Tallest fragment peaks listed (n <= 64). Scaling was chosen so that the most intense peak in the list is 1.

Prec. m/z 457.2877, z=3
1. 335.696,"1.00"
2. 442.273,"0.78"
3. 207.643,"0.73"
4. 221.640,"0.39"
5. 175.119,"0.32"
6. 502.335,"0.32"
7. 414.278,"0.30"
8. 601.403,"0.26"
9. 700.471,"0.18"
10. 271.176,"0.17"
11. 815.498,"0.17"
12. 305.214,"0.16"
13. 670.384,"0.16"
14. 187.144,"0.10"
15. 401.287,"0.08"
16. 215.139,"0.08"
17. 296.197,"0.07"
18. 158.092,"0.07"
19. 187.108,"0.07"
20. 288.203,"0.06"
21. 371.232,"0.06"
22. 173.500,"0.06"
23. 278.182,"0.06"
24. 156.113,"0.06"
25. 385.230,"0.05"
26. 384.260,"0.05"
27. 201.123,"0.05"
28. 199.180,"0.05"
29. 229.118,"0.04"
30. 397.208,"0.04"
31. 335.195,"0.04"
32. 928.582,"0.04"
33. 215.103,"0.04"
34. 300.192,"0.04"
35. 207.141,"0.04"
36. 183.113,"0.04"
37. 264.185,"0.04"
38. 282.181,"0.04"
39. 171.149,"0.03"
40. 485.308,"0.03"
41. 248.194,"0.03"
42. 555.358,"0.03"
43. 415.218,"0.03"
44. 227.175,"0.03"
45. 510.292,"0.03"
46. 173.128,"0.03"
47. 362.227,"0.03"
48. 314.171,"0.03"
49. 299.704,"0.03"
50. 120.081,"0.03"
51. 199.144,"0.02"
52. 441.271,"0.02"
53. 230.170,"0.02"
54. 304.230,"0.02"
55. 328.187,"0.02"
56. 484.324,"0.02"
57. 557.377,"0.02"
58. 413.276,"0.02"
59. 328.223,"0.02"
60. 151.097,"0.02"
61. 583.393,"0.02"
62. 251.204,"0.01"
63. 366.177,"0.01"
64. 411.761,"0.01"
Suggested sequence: [TMTpro]-HLDVVTLLR
Match confidence: 99%
Mods: a TMTpro tag on the N-terminus
Share of listed intensity explained: 79%
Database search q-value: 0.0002
Precursor neutral mass: 1368.841 Da
Peak labels: 335.696 -> b3++, 442.273 -> b1, 221.640 -> b1++, 175.119 -> y1, 502.335 -> y4, 414.278 -> a1, 601.403 -> y5, 700.471 -> y6, 271.176 -> y2-NH3, 815.498 -> y7, 305.214 -> intact tag, 670.384 -> b3, 187.144 -> int(TL-CO), 401.287 -> y3, 215.139 -> int(TL), 158.092 -> y1-NH3, 187.108 -> int(DV-CO), 288.203 -> y2, 278.182 -> b2++, 385.230 -> b4++, 384.260 -> y3-NH3, 201.123 -> int(VT), 199.180 -> int(LL-CO), 229.118 -> int(LD), 928.582 -> y8, 215.103 -> int(DV), 300.192 -> int(VVT), 183.113 -> int(VT-H2O), 282.181 -> int(VVT-H2O), 171.149 -> int(VV-CO), 485.308 -> y4-NH3, 555.358 -> b2, 415.218 -> int(DVVT), 227.175 -> int(LL), 173.128 -> int(VT-CO), 314.171 -> int(DVV), 199.144 -> int(VV), 328.187 -> int(LDV), 484.324 -> y4-H2O, 413.276 -> int(VVTL), 328.223 -> int(TLL), 583.393 -> y5-H2O

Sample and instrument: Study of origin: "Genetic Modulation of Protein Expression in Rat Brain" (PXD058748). Biological source: Rattus norvegicus. Experimental condition: material: whole brain. The proteins were cleaved with trypsin. Instrument: Orbitrap Fusion (fragmentation by HCD).